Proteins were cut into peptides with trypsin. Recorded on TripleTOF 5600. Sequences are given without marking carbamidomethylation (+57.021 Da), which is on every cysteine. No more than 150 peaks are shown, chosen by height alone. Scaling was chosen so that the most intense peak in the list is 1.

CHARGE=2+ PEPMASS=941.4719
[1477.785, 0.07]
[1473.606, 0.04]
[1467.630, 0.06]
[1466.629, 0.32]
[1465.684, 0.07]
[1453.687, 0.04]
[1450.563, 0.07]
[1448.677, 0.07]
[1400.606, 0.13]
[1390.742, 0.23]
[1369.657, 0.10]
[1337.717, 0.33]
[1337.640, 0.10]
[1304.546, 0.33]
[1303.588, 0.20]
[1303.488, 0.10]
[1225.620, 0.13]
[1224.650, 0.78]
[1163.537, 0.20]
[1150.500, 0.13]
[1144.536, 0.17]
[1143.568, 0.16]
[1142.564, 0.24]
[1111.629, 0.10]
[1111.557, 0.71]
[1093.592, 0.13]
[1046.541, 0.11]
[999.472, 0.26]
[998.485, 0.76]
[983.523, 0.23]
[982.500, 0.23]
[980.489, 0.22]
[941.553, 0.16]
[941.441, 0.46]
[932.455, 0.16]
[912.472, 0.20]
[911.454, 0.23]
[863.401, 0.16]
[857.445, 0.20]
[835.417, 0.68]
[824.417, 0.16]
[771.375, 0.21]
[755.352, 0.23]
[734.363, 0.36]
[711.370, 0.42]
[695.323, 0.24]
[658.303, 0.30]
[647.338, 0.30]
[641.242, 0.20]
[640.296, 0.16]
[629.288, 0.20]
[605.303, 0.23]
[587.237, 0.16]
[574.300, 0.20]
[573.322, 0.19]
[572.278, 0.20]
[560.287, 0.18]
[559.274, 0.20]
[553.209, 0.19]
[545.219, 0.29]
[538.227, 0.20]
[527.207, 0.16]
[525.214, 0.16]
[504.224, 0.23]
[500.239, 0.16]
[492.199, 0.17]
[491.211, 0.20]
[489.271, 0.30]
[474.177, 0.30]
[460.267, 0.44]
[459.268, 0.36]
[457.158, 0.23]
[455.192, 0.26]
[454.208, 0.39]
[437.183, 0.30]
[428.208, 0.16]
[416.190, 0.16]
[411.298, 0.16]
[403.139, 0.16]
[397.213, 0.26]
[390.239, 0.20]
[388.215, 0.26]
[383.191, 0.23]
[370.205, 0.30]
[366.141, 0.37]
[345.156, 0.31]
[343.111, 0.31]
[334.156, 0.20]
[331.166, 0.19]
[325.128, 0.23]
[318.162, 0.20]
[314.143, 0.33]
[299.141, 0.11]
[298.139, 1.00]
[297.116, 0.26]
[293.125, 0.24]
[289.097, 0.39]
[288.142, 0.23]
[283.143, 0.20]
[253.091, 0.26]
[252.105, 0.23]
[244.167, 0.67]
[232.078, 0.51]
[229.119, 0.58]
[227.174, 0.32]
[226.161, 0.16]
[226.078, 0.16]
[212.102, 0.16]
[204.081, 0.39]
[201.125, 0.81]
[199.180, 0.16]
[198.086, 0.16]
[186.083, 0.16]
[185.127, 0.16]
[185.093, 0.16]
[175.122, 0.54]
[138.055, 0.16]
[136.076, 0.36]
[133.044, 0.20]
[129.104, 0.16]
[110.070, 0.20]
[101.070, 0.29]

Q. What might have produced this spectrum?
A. ANQCAIIIYTSGTTGSPK (confidence 0.99)

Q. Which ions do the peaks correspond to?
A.
101.070	imm. Q
129.104	y1-H2O
133.044	imm. C(cam)
136.076	imm. Y
244.167	y2
297.116	b3-NH3
314.143	b3
370.205	y4-H2O
388.215	y4
390.239	internal IIY
403.139	internal NQC
411.298	internal AIII
457.158	b4-NH3
474.177	b4
489.271	y5
527.207	b5-H2O
545.219	b5
640.296	b6-H2O
647.338	y7
658.303	b6
734.363	y8
771.375	b7
835.417	y9
932.455	p-H2O^2
980.489	y10-H2O
998.485	y10
1111.557	y11
1224.650	y12
1337.717	y13
1390.742	y14-H2O

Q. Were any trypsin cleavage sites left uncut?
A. Zero.

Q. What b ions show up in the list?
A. b3, b4, b5, b6 and b7.